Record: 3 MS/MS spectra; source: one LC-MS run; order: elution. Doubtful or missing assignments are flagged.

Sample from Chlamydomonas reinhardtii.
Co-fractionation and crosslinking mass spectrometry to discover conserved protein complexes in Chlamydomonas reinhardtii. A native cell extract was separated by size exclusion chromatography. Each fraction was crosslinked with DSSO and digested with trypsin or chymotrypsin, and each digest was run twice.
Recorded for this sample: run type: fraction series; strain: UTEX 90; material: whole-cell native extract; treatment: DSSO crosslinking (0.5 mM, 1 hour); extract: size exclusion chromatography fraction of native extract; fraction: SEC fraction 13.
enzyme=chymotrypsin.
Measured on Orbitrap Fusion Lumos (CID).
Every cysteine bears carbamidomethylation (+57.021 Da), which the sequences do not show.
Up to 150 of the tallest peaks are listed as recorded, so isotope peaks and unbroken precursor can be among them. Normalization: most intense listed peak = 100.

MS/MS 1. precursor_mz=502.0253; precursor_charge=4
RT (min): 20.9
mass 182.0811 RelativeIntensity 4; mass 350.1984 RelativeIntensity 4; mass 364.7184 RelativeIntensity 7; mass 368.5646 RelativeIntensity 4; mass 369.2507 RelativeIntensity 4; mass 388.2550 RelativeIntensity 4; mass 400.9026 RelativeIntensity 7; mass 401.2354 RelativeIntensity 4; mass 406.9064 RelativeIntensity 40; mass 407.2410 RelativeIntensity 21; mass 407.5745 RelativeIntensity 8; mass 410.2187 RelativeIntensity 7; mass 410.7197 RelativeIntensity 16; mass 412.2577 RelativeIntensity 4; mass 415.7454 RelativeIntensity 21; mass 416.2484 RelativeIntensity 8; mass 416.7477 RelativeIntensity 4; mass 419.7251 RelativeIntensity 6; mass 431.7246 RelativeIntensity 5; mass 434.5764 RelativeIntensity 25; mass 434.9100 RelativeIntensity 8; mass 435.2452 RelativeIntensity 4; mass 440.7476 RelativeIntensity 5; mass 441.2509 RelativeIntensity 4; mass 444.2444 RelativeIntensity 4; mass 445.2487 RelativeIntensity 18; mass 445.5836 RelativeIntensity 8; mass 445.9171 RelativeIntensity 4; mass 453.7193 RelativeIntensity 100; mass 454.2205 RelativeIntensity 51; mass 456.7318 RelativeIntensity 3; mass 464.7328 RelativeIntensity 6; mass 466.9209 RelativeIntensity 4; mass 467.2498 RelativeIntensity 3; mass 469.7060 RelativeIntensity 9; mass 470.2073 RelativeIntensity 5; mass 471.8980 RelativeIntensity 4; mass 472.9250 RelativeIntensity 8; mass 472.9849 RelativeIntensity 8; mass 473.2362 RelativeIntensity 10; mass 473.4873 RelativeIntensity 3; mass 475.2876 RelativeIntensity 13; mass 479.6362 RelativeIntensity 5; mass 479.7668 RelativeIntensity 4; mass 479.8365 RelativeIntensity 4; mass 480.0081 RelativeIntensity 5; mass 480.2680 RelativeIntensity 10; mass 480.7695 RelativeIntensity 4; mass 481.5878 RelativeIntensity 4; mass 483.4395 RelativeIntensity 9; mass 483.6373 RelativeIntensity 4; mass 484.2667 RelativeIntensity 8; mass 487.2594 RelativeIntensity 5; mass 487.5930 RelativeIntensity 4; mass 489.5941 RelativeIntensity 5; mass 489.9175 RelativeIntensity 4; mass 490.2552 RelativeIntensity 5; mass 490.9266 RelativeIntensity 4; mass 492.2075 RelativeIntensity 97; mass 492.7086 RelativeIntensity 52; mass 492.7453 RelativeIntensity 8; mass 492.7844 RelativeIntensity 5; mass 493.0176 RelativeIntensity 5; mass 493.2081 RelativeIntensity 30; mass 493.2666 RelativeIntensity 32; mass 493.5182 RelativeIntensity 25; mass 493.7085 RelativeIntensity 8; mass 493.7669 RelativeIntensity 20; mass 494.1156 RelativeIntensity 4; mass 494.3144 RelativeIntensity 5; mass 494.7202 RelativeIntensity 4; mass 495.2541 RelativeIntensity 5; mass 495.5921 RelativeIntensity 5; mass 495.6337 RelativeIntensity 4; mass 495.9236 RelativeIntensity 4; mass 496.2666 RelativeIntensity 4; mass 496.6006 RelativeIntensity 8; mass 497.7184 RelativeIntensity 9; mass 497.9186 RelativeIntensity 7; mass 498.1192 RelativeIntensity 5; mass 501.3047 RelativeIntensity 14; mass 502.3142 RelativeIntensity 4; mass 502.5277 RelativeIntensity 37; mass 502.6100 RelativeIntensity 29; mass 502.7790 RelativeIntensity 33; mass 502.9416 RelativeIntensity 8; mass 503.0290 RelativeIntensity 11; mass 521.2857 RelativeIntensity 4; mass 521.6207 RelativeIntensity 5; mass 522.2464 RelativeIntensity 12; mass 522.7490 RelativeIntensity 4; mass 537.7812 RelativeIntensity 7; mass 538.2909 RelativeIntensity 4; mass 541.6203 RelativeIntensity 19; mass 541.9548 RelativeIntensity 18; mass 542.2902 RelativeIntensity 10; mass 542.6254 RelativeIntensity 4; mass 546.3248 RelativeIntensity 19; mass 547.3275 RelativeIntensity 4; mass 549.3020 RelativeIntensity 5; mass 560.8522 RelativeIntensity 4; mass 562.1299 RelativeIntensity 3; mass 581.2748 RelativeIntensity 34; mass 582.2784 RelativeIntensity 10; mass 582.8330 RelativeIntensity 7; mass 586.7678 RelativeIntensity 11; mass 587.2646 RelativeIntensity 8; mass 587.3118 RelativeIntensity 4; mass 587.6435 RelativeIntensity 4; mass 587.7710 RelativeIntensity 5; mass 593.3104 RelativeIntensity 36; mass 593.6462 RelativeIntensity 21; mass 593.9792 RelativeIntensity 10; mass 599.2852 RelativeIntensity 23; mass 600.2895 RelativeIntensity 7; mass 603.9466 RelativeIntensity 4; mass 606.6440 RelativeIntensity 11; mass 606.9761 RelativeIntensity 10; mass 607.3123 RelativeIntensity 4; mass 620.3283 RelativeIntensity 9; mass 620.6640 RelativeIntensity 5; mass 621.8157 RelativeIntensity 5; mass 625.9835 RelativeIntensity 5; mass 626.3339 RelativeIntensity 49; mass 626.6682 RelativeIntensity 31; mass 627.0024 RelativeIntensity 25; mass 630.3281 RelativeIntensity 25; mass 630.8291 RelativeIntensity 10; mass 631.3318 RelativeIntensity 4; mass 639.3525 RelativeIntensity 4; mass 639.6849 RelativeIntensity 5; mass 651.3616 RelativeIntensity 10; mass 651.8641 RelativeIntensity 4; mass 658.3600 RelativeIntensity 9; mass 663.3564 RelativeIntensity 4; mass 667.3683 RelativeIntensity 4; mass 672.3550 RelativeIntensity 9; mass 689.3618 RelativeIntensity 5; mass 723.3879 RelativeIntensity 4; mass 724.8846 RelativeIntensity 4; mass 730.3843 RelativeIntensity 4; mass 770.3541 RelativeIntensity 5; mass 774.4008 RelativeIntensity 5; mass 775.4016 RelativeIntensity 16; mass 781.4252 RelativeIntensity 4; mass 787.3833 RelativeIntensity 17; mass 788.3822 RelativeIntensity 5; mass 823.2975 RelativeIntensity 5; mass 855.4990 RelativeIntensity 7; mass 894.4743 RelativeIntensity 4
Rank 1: KVSELDDDKTKTVASVAKA
Conf.: very high, 99%
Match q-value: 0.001; Source protein: Uncharacterized protein (CHLRE_06g272850v5, A8HVP7); Measured neutral mass: 2004.072 Da; Cleavage: one end was not made by the enzyme
Assigned peaks: 364.7184 -> y8-H2O++, 368.5646 -> y11+++, 388.2550 -> y4, 406.9064 -> y12+++, 407.2410 -> y12+++ M+1, 407.5745 -> y12+++ M+2, 416.2484 -> a4, 444.2444 -> b4, 445.2487 -> y13+++, 445.5836 -> y13+++ M+1, 445.9171 -> y13+++ M+2, 475.2876 -> y5, 487.2594 -> b13+++, 487.5930 -> b13+++ M+1, 521.2857 -> y15+++, 521.6207 -> y15+++ M+1, 546.3248 -> y6, 547.3275 -> y6 M+1, 593.3104 -> y17+++, 593.6462 -> y17+++ M+1, 593.9792 -> y17+++ M+2, 621.8157 -> b11-NH3++, 626.3339 -> y18+++, 626.6682 -> y18+++ M+1, 627.0024 -> y18+++ M+2, 630.3281 -> b11++, 630.8291 -> b11++ M+1, 631.3318 -> b11++ M+2, 639.3525 -> b18+++, 639.6849 -> b18+++ M+1, 658.3600 -> y13-H2O++, 667.3683 -> y13++, 672.3550 -> b6, 724.8846 -> y14++, 730.3843 -> b13++, 770.3541 -> b7-NH3, 781.4252 -> y15++, 787.3833 -> b7, 788.3822 -> b7 M+1, 894.4743 -> b17++

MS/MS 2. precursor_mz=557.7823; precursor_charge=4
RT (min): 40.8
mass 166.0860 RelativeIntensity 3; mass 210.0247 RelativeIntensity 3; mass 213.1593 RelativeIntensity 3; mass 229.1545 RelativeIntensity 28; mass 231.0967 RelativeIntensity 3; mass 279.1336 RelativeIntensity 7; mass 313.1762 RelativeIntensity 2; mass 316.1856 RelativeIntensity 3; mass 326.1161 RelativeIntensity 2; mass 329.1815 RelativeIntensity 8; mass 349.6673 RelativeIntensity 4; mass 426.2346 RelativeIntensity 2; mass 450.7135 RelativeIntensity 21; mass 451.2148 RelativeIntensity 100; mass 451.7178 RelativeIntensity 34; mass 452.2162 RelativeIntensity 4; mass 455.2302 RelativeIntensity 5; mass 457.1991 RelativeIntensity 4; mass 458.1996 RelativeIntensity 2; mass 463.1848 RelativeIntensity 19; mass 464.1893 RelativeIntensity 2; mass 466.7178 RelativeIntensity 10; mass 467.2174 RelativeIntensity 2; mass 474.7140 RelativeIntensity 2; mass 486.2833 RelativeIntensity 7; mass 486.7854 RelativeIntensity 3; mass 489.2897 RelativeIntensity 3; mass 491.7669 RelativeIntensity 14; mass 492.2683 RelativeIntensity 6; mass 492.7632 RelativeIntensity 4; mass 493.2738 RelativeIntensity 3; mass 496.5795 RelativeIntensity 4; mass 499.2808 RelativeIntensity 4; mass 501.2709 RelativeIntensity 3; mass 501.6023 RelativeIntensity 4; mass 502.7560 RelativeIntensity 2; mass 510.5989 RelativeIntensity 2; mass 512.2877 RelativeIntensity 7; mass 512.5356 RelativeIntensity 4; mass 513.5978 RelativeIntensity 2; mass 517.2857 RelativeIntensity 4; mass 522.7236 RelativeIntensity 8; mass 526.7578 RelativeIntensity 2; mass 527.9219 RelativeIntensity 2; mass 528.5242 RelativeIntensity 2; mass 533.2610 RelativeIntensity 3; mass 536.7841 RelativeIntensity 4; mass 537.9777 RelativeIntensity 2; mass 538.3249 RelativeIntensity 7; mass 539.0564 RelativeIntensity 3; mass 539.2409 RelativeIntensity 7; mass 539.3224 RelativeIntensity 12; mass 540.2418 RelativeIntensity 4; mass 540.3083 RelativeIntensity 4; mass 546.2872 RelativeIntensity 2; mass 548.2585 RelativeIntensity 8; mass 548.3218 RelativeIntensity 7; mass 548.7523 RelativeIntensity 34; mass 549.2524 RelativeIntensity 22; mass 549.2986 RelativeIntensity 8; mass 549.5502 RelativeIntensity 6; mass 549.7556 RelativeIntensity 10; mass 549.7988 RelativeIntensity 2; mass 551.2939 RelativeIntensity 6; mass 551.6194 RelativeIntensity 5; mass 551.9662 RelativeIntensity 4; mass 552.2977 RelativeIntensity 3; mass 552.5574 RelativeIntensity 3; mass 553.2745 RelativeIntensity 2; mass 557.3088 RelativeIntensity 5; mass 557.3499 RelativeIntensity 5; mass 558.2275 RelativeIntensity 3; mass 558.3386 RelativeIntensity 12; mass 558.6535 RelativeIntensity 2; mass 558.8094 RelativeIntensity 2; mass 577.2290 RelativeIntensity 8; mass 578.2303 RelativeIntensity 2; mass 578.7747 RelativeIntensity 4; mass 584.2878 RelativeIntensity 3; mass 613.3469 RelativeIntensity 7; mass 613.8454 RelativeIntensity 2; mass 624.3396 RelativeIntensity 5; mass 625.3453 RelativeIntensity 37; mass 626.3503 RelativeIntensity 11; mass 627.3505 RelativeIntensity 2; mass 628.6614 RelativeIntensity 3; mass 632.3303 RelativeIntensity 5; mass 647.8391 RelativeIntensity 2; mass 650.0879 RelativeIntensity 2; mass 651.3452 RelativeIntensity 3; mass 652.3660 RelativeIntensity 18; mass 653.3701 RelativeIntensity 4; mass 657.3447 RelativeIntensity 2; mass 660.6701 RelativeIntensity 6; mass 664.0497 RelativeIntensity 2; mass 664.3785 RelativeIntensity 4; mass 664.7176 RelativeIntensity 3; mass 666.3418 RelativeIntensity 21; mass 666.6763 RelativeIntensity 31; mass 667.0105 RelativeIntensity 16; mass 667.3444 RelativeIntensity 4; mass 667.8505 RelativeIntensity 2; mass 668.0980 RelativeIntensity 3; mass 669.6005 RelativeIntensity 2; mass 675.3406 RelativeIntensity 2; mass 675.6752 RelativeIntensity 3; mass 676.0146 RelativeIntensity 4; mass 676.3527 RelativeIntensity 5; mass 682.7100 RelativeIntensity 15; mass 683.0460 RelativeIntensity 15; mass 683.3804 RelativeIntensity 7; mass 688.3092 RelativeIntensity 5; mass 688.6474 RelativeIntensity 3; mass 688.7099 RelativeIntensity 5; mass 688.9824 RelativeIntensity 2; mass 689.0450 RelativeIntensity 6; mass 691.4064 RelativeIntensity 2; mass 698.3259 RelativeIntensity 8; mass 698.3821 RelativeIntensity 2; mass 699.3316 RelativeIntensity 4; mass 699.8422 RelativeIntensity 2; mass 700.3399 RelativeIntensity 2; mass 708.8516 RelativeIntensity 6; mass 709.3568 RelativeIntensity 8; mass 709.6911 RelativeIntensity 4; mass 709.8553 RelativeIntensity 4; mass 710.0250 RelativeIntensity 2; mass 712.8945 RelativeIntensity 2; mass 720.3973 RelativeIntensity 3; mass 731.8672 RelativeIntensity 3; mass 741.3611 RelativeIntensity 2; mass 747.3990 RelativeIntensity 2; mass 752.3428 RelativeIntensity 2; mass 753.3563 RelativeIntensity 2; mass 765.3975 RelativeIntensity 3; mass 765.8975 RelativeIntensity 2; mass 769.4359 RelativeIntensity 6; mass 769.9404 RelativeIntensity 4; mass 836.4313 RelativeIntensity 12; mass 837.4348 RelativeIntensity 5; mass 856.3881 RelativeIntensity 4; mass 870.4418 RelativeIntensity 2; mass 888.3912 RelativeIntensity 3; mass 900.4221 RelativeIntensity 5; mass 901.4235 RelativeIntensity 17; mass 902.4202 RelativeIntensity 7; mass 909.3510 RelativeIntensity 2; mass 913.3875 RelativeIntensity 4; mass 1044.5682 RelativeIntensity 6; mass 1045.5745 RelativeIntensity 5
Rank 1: TENSATKVNKDDLINM[Oxidation]VRY selected as M+1
Conf.: low, 40%
Measured neutral mass: 2227.100 Da (M+1 peak)
Assigned peaks: 231.0967 -> b2, 349.6673 -> y5++, 510.5989 -> b14+++, 553.2745 -> precursor-NH3++++, 584.2878 -> y4, 666.3418 -> y17+++, 666.6763 -> y17+++ M+1, 667.0105 -> y17+++ M+2, 667.3444 -> y17+++ M+3, 698.3259 -> y5, 699.3316 -> y5 M+1, 699.8422 -> b13-H2O++, 700.3399 -> b13-H2O++ M+1, 708.8516 -> b13++, 709.3568 -> y18+++, 709.6911 -> y18+++ M+1, 710.0250 -> y18+++ M+2, 765.3975 -> b14++, 765.8975 -> b14++ M+1

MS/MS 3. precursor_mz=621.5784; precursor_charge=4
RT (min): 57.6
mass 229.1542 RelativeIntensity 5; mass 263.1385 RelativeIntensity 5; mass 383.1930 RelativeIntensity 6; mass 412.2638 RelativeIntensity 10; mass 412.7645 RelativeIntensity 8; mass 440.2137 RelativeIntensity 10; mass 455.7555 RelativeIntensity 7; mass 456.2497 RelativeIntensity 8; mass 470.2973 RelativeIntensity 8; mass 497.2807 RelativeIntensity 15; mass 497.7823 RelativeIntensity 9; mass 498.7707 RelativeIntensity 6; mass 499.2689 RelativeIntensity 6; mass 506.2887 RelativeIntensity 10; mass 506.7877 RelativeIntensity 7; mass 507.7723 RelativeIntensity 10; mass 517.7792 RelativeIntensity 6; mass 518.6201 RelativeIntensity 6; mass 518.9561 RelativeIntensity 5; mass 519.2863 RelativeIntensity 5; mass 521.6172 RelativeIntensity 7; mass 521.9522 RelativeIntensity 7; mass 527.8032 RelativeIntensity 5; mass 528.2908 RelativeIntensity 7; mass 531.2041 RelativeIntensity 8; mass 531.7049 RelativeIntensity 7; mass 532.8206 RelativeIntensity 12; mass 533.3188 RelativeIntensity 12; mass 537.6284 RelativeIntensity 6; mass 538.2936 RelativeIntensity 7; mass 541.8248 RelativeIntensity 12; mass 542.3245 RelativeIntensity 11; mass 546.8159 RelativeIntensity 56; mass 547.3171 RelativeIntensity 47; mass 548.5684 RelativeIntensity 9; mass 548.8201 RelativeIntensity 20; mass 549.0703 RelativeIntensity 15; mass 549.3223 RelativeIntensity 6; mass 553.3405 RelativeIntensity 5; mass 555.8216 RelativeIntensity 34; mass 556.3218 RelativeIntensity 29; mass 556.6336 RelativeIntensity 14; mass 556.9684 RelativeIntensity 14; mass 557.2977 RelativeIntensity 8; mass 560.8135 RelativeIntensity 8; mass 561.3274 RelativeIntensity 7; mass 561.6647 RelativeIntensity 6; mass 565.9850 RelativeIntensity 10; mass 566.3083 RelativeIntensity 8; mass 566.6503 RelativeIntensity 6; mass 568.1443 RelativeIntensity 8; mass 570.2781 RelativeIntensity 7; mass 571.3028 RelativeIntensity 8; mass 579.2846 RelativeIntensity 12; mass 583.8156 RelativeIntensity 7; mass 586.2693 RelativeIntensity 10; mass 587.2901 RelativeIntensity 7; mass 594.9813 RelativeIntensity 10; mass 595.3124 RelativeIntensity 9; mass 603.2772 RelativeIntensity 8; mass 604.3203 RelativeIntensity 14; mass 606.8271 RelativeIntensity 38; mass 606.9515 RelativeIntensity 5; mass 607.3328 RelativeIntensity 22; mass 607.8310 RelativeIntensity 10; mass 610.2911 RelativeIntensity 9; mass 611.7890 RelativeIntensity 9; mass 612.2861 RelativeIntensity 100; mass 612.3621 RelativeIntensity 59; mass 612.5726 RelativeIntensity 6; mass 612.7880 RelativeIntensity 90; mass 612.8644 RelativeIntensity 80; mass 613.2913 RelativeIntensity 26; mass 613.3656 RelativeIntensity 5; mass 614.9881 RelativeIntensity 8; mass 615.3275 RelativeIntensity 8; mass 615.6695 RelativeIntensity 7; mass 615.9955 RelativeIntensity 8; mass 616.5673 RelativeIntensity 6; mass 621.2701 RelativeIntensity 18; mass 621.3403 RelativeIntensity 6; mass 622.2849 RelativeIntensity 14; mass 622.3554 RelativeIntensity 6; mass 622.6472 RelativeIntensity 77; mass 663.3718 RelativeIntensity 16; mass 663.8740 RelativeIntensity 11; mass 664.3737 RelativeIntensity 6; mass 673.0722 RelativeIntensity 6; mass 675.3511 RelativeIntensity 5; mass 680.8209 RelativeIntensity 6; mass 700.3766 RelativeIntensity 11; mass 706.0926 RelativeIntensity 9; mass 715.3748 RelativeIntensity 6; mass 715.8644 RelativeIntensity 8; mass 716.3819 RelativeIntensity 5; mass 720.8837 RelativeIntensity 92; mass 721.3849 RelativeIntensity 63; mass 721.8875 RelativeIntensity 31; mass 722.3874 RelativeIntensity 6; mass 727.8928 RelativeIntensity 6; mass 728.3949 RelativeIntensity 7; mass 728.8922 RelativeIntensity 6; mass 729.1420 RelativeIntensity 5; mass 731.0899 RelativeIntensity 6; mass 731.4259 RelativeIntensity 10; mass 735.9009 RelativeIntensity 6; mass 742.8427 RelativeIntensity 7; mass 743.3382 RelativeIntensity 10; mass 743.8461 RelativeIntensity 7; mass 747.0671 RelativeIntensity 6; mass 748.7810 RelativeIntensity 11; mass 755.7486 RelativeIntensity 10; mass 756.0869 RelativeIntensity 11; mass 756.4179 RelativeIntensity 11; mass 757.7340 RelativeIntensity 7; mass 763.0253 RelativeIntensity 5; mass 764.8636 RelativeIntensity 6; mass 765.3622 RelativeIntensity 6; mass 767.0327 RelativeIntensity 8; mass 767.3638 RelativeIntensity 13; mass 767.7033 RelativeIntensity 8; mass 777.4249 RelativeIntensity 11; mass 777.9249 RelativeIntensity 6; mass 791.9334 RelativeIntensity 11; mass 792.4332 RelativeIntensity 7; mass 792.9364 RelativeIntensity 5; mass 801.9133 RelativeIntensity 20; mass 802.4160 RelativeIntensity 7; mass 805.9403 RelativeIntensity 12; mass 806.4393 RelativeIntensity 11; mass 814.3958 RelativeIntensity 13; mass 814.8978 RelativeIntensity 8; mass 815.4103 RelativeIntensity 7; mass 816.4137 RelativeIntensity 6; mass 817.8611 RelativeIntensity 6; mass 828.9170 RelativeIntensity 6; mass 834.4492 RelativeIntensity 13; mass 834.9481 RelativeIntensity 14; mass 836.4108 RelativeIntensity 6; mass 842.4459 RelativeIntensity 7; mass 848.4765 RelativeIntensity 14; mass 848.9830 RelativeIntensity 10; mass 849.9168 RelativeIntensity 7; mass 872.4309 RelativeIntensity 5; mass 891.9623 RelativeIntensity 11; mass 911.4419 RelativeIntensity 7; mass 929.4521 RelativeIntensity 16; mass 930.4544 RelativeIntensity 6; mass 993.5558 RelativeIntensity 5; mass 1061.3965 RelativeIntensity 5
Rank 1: GCLKGALDGGLDIPHNEKRLVGY selected as M+1
Conf.: high, 90%
Measured neutral mass: 2482.284 Da (M+1 peak)
Assigned peaks: 518.6201 -> y13+++, 518.9561 -> y13+++ M+1, 519.2863 -> y13+++ M+2, 528.2908 -> int NEKR, 537.6284 -> y14+++, 556.6336 -> y15+++, 556.9684 -> y15+++ M+1, 557.2977 -> y15+++ M+2, 570.2781 -> b6-NH3, 579.2846 -> b12++, 594.9813 -> y16+++, 595.3124 -> y16+++ M+1, 606.8271 -> y10++, 607.3328 -> y10++ M+1, 607.8310 -> y10++ M+2, 663.3718 -> y11++, 663.8740 -> y11++ M+1, 664.3737 -> y11++ M+2, 675.3511 -> y19+++, 700.3766 -> b7, 720.8837 -> y12++, 721.3849 -> y12++ M+1, 721.8875 -> y12++ M+2, 722.3874 -> y12++ M+3, 755.7486 -> y21+++, 756.0869 -> y21+++ M+1, 756.4179 -> y21+++ M+2, 777.4249 -> y13++, 777.9249 -> y13++ M+1, 805.9403 -> y14++, 806.4393 -> y14++ M+1, 815.4103 -> b8, 816.4137 -> b8 M+1, 834.4492 -> y15++, 834.9481 -> y15++ M+1, 872.4309 -> b9, 891.9623 -> y16++, 911.4419 -> b10-H2O, 929.4521 -> b10, 930.4544 -> b10 M+1